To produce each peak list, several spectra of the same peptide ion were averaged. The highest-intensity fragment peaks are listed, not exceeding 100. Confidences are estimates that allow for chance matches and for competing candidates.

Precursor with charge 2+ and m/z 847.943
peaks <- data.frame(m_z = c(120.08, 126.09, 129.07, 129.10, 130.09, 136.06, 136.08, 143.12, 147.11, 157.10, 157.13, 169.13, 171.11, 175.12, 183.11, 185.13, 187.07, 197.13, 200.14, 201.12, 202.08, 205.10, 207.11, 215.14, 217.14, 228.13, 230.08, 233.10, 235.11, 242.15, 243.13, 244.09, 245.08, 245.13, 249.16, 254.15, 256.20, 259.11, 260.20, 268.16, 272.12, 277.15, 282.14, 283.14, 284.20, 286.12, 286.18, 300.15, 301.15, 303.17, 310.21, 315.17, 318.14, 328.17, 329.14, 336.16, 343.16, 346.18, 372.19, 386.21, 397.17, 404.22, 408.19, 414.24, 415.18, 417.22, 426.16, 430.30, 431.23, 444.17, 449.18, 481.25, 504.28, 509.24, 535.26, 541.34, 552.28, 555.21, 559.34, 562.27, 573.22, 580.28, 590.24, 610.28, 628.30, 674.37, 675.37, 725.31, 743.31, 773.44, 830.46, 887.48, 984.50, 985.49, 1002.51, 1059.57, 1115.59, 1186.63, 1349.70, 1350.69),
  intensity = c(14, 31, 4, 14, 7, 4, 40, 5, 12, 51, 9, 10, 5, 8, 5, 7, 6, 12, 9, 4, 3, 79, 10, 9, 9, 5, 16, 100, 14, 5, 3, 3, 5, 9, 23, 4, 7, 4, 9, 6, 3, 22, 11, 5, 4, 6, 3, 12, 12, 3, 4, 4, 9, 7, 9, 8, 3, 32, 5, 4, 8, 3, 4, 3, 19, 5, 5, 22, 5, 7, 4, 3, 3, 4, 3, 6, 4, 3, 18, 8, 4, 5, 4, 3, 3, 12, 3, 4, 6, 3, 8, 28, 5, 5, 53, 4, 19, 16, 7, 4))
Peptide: TMLYAINGGVDEK(+43.01)LK (99%)
Mods: carbamylation on K13 | Chemical formula: C74H123N19O24S | Share of listed intensity explained: 42% | Bonds covered: 8 of 14 | Protein match: Formate acetyltransferase 1 (pflB, P09373) | Position in protein: 442-456 | Order not shown by the fragments: T1-M2, N7-V10, D11-K13
Marked peaks: 129.10 = y1-H2O | 130.09 = y1-NH3 | 136.08 = imm Y | 147.11 = y1 | 205.10 = a2 | 233.10 = b2 | 260.20 = y2 | 272.12 = int(GVD) | 328.17 = b3-H2O | 329.14 = int(GGVD) | 346.18 = b3 | 408.19 = int(MLY) | 414.24 = int(EK(+43.01)L) | 481.25 = a4 | 509.24 = b4 | 552.28 = a5 | 562.27 = b5-H2O | 580.28 = b5 | 675.37 = y5 | 984.50 = y9-H2O | 985.49 = y9-NH3 | 1002.51 = y9 | 1115.59 = y10 | 1186.63 = y11 | 1349.70 = y12 | 1350.69 = y12+i

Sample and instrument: The sample analysed here came from Escherichia coli. Method used for fragmentation: HCD.